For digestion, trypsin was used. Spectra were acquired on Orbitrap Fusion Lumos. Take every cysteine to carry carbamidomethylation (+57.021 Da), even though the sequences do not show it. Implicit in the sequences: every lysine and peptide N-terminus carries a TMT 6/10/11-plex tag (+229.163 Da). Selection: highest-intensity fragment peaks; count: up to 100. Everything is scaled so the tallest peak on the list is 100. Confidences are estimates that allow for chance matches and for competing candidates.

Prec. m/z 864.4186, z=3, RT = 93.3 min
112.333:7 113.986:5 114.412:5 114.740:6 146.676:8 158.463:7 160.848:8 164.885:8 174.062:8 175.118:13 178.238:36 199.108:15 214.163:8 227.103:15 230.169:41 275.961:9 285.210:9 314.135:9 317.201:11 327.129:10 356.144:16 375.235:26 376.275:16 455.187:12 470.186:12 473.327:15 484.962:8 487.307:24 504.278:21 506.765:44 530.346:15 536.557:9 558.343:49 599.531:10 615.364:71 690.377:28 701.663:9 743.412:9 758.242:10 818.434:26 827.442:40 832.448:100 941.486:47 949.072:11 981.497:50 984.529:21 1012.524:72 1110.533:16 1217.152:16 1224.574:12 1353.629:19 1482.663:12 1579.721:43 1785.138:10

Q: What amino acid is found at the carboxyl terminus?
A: Arginine (R).

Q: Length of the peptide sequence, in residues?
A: 22 residues long.

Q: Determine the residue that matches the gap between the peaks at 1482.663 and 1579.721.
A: The distance between the peaks is 97.058, which fits the residue mass of proline (P), 97.053.

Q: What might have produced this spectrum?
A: SLGAGPDNAPEENEYQSVESIR, probability 99%

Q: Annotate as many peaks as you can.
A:
y1: 175.12
y3: 375.24
y4: 504.28
y6: 690.38
y7: 818.43
y8: 981.50
y9: 1110.53
y10: 1224.57
y11: 1353.63
y12: 1482.66
y13: 1579.72
b1: 317.20
b3: 487.31
b4: 558.34
b5: 615.36
b7: 827.44
b8: 941.49
b9: 1012.52
a4: 530.35
a9: 984.53
int PE-CO: 199.11
int PE: 227.10
int PDN: 327.13
int PEE: 356.14
int PEEN: 470.19
cleaved tag: 230.17

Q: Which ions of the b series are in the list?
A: b1, b3, b4, b5, b7, b8 and b9.

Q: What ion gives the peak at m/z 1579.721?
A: m/z 1579.721: y13, the last 13 residues (PEENEYQSVESIR), charge 1+.

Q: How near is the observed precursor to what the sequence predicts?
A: The theoretical value, m/z 864.4189, yields a relative error of -0.4 ppm.